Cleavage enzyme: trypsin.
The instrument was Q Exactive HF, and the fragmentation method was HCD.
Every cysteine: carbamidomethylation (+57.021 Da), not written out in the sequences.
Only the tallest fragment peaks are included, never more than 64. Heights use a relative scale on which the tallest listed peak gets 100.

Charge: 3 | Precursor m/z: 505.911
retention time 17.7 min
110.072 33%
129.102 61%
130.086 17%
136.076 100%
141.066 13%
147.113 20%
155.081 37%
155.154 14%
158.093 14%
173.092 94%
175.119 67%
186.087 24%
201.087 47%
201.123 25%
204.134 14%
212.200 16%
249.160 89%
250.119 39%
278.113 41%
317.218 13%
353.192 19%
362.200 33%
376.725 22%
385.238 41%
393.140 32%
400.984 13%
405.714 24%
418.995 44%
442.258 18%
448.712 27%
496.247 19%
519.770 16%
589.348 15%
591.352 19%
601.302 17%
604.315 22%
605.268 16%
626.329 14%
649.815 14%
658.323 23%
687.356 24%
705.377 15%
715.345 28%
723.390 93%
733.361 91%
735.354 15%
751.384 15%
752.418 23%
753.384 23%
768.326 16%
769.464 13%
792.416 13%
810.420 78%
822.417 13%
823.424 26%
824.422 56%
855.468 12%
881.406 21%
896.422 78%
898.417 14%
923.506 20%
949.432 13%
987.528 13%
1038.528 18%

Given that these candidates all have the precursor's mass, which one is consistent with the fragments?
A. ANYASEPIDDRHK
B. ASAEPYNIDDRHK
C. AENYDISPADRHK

(C)

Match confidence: high
Ion assignments:
Imm-H 110.072
y1-H2O 129.102
y1-NH3 130.086
Imm-Y 136.076
y1 147.113
a2 173.092
b2 201.087
y6-H2O^2 353.192
y6^2 362.200
internal NYD 393.140
y7^2 405.714
y9^2 519.770
y10^2 601.302
y11-NH3^2 649.815
y11^2 658.323
y6-H2O 705.377
y6 723.390
y7-H2O 792.416
y7 810.420
y8 923.506
y9 1038.528